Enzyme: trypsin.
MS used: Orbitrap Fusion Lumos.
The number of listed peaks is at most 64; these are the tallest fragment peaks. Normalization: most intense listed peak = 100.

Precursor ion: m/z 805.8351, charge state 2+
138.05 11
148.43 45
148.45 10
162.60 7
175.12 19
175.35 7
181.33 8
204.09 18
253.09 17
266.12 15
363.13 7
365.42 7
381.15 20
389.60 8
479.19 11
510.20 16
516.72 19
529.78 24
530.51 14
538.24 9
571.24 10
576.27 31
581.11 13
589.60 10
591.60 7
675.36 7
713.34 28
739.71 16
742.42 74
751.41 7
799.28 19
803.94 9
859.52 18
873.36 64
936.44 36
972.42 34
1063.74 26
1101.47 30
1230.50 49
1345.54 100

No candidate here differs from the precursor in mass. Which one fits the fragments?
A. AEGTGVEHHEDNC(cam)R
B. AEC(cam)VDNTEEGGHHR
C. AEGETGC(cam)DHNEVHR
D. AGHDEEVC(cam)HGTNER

Best fit: D

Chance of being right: 0.99
Fragment annotation:
y1	175.12
y5	576.27
y6	713.34
y7	873.36
y8	972.42
y9	1101.47
y10	1230.50
y11	1345.54
b3	266.12
b4	381.15
b5	510.20
b4-18	363.13
int(HD)	253.09